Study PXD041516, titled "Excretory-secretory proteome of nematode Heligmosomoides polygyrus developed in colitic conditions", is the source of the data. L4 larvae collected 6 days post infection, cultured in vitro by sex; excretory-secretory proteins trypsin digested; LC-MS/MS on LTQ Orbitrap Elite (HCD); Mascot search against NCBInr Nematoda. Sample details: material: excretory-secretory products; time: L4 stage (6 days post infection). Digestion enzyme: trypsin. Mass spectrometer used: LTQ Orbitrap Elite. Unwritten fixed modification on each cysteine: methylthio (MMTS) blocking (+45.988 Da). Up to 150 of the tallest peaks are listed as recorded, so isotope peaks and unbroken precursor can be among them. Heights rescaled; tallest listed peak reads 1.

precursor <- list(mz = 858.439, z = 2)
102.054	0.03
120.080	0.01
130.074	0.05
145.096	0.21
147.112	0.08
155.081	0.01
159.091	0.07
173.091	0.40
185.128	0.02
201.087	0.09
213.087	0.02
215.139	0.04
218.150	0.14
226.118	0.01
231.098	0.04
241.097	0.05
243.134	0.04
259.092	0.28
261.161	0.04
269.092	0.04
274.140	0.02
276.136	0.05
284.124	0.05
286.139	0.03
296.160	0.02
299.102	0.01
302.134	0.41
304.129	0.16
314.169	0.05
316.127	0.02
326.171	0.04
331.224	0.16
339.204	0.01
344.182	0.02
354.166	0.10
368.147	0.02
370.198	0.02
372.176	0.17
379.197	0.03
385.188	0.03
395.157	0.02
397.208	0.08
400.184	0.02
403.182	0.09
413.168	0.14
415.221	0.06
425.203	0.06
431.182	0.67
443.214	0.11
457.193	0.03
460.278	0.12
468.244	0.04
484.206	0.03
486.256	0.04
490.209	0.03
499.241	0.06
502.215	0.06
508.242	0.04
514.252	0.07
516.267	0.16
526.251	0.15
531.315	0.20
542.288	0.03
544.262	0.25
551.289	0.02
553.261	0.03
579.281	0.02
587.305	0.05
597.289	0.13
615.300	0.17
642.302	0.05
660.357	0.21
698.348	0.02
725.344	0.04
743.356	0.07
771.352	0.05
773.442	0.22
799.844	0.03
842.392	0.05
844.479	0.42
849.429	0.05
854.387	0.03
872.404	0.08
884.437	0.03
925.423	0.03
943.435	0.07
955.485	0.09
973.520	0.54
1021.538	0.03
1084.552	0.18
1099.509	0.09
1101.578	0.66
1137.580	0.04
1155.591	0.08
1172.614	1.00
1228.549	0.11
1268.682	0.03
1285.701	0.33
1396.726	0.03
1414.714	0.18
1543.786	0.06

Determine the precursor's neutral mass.
1714.863 Da [(m/z − 1.00728) × 2].

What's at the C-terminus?
That is lysine (K).

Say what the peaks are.
147.112 = y1 | 218.150 = y2 | 460.278 = y4 | 531.315 = y5 | 660.357 = y6 | 773.442 = y7 | 844.479 = y8 | 973.520 = y9 | 1101.578 = y10 | 551.289 = y10^2 | 1172.614 = y11 | 1285.701 = y12 | 1543.786 = y14 | 173.091 = b2 | 302.134 = b3 | 431.182 = b4 | 544.262 = b5 | 615.300 = b6 | 743.356 = b7 | 872.404 = b8 | 943.435 = b9 | 1084.552 = y10-NH3 | 542.288 = y10-H2O^2 | 1155.591 = y11-NH3 | 1268.682 = y12-NH3 | 1396.726 = y13-H2O | 155.081 = b2-H2O | 284.124 = b3-H2O | 413.168 = b4-H2O | 526.251 = b5-H2O | 597.289 = b6-H2O | 725.344 = b7-H2O | 854.387 = b8-H2O | 925.423 = b9-H2O | 145.096 = a2 | 274.140 = a3 | 403.182 = a4 | 516.267 = a5 | 587.305 = a6 | 849.429 = prec-H2O^2 | 185.128 = int. LA | 201.087 = int. AE | 215.139 = int. EL-CO | 231.098 = int. EE-CO | 243.134 = int. EL | 259.092 = int. EE | 296.160 = int. ELA-H2O | 314.169 = int. ELA | 354.166 = int. EEL-H2O | 372.176 = int. EEL | 400.184 = int. AQEA | 443.214 = int. AEEL | 102.054 = imm. E

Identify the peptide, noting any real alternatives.
TAEELAQEALEAELAK
Conf.: very strong

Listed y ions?
y1, y2, y4, y5, y6, y7, y8, y9, y10, y11, y12 and y14.